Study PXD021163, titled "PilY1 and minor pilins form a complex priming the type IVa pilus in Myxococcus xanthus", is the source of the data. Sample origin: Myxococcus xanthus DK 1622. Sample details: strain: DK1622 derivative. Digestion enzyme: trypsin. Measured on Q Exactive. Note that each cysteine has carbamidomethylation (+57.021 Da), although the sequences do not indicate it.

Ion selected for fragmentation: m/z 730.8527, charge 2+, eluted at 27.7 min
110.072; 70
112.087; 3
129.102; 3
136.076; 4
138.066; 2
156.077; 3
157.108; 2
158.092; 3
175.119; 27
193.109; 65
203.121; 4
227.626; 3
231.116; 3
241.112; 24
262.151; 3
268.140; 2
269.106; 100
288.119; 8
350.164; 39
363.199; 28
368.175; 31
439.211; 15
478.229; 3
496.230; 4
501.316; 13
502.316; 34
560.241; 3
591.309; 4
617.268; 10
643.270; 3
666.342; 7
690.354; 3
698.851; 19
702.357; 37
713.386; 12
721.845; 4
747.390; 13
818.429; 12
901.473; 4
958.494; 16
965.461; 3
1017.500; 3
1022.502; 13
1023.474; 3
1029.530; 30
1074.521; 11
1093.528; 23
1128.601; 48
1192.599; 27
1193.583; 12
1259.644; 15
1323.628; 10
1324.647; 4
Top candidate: HMVAGM[+15.9949]AGVLDTSR - 99%
Modifications: oxidation on M6
Elemental formula: C59H101N19O20S2
Calculated mass: 1459.6912 Da
Mass error: -0.2 ppm
Share of listed intensity explained: 71%
Source protein: Malate dehydrogenase (mdh, Q6ZZC6)
Position in protein: 144-157
Protein's organism: Myxococcus xanthus
Observed mass: 1459.691 Da
Residues the ladder does not order: G8-V9
Fragment ions: b2 at 269.11; Imm-H at 110.07; y12-CH4SO at 1128.60; b3-H2O at 350.16; b3 at 368.18; y11-CH4SO at 1029.53; y3 at 363.20; y1 at 175.12; y12 at 1192.60; a2 at 241.11; y11 at 1093.53; precursor-CH4SO(2+) at 698.85; y10-CH4SO at 958.49; y13-CH4SO at 1259.64; b4 at 439.21; y10 at 1022.50; y7 at 747.39; y8 at 818.43; y13 at 1323.63; b5 at 496.23; internal-MV-CO at 203.12; y9-CH4SO at 901.47; y5 at 591.31; precursor-H2O(2+) at 721.85; internal-MV at 231.12; y2 at 262.15; y1-NH3 at 158.09; y4 at 478.23; y9 at 965.46; Imm-R-NH3 at 112.09; b6 at 643.27; y1-H2O at 157.11